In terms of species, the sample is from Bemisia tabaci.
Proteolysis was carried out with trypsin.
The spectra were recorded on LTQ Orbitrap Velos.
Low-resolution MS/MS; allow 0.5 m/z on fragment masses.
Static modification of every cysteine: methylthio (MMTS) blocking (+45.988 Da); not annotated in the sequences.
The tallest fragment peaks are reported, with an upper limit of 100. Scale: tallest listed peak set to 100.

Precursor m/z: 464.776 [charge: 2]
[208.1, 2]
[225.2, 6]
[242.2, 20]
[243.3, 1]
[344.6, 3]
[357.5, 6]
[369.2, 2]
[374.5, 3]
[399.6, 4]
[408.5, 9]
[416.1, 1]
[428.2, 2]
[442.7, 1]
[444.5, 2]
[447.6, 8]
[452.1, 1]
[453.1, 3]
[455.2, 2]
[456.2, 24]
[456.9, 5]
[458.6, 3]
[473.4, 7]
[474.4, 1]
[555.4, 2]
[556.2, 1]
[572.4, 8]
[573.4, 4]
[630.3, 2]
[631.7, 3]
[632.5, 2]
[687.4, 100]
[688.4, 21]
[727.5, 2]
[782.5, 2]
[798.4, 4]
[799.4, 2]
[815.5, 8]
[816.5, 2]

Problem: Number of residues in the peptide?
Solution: It has 8 residues.

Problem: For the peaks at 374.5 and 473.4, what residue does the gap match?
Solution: The spacing of 98.9 matches valine (V), whose residue mass is 99.1.

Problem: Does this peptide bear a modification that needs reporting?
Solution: No modification to report.

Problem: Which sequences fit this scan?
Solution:
1) IQDVVNIK (confidence 0.99)

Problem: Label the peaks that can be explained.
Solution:
mz,ion
374.5,y3
473.4,y4
572.4,y5
687.4,y6
815.5,y7
408.5,y7(2+)
242.2,b2
782.5,b7
798.4,y7-17
225.2,b2-17
474.4,y4 M+1
573.4,y5 M+1
688.4,y6 M+1
799.4,y7-17 M+1
816.5,y7 M+1

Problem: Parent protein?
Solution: Apolipophorins (BEMITA_LOCUS5570, A0A9P0F084), residues 909 to 916 (other genes whose proteins hold it: 1).